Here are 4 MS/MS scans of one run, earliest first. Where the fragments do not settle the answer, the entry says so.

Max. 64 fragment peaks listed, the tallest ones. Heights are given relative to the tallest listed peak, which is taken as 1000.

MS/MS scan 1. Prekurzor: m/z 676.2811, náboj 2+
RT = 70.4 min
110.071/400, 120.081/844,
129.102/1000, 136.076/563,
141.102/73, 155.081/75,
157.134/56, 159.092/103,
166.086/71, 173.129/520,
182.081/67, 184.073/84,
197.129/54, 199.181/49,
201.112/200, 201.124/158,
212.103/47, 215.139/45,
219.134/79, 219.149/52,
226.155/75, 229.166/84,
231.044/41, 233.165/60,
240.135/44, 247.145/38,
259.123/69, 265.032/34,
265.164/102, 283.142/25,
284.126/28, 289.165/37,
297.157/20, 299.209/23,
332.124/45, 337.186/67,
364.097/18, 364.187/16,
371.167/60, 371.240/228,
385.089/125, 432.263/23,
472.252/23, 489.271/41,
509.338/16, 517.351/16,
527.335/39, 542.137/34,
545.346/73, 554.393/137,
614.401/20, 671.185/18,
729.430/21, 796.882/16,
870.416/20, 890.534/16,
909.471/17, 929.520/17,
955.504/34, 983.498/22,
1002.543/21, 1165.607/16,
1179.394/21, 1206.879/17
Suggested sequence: none found

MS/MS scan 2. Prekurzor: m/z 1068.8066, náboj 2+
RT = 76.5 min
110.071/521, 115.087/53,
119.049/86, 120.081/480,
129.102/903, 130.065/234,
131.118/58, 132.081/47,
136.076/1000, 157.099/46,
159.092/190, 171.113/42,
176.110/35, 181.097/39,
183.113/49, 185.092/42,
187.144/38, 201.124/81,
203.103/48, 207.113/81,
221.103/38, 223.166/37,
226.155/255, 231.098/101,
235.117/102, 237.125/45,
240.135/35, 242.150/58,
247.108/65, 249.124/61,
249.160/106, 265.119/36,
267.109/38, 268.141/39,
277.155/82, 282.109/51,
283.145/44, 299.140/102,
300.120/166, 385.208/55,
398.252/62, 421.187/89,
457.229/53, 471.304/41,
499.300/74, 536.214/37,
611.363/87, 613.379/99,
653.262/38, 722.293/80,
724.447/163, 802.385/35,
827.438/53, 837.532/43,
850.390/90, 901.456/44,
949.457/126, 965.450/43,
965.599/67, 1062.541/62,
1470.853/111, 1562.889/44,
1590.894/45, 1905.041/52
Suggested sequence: unassigned

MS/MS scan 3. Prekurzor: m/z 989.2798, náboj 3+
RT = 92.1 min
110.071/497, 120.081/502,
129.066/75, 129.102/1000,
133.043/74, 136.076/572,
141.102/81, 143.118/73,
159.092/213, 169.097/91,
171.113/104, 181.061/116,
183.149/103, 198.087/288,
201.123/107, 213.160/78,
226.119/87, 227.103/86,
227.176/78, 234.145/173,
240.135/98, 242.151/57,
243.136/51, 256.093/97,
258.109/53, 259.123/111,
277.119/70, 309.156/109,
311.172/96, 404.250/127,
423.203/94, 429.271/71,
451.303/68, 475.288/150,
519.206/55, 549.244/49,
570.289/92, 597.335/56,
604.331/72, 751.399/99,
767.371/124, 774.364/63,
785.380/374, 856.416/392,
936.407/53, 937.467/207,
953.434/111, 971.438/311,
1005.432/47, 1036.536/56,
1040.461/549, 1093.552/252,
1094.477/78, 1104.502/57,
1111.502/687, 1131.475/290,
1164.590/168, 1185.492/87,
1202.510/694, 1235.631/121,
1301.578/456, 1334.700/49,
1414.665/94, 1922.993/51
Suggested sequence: unidentified

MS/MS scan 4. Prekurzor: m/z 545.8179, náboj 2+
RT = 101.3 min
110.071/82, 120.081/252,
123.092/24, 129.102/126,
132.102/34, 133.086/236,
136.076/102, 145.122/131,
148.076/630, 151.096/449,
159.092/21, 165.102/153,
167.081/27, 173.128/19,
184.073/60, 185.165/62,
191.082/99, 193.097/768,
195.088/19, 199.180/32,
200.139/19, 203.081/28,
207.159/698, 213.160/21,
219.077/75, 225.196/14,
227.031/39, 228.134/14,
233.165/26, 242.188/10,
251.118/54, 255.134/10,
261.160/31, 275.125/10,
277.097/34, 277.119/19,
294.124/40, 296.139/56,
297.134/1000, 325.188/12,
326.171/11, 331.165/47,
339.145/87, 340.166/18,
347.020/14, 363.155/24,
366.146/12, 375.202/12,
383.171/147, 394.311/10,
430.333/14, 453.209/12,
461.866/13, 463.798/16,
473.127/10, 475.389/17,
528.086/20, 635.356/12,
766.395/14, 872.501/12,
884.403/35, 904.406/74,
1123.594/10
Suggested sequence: unknown

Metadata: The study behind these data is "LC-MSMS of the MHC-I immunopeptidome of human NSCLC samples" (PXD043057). This one is from Homo sapiens. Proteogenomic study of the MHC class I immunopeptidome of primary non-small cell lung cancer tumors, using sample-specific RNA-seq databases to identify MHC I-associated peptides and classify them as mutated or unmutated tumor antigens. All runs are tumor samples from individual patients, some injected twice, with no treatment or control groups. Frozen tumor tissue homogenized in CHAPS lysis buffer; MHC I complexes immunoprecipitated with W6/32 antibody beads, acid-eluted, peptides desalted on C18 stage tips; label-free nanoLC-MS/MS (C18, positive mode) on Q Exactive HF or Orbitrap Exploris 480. Sample conditions: material: lung tumor tissue; clinical group: non-small cell lung carcinoma; extract: MHC class I immunoprecipitation (W6/32), eluted peptides. These are peptides measured without any protease digest.